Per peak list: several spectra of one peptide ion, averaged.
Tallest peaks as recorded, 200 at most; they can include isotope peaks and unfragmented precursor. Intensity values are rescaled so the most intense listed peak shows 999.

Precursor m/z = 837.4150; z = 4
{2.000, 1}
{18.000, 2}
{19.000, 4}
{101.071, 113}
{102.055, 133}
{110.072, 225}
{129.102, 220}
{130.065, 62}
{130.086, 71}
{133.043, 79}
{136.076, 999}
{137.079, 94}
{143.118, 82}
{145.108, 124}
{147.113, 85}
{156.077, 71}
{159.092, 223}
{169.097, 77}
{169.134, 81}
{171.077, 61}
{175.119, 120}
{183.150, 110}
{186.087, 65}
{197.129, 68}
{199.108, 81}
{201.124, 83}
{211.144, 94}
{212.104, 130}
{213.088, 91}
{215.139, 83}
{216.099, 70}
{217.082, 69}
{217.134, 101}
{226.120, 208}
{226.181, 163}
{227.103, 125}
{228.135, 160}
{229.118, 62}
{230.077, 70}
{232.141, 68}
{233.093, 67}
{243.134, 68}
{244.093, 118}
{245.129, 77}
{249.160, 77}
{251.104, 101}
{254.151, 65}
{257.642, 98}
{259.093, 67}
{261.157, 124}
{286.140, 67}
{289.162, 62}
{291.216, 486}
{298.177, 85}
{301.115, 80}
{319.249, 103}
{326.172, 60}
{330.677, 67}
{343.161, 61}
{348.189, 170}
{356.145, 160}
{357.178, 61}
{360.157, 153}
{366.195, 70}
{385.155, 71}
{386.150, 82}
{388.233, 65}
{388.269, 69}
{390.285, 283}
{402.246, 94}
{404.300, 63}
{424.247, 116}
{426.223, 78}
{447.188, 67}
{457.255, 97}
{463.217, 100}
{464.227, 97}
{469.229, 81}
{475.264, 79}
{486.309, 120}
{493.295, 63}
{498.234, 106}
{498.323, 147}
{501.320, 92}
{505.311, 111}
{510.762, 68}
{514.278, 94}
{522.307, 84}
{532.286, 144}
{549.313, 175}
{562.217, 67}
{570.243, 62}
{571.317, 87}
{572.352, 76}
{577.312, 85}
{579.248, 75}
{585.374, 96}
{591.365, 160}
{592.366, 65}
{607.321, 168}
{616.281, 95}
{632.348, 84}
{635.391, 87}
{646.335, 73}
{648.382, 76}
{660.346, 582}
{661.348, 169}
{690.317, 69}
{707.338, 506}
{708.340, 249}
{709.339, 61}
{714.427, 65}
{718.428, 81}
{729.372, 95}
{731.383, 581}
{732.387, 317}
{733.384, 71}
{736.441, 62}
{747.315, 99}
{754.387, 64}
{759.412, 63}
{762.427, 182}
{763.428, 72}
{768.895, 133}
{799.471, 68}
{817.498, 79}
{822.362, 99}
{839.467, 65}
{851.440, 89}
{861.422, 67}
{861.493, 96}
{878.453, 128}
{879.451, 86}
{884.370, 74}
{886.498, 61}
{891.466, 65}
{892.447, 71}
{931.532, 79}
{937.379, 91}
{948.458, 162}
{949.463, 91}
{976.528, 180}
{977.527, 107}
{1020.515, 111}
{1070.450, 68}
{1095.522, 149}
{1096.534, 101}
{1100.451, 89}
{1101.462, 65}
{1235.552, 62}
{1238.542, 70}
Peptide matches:
- (itraq4)-SIFVGNVDYSTQPEELQSLFSEC(cam)GLINR | 90%
Molecular formula: C144[13C]3H228N37[15N]O49S
Cleavages seen: 14 of 27
Marked peaks:
101.071 Imm-Q
102.055 Imm-E
133.043 Imm-C(cam)
136.076 Imm-Y
137.079 Imm-Y M+1
145.108 tag ion
175.119 y1
232.141 b1
289.162 y2
402.246 y3
572.352 y5
591.365 b4
592.366 b4 M+1
648.382 b5
762.427 b6
763.428 b6 M+1
768.895 y13++
861.422 y7
861.493 b7
948.458 y8
949.463 y8 M+1
976.528 b8
977.527 b8 M+1
1095.522 y9
1096.534 y9 M+1

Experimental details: Sample from Plasmodium falciparum. These are HCD spectra.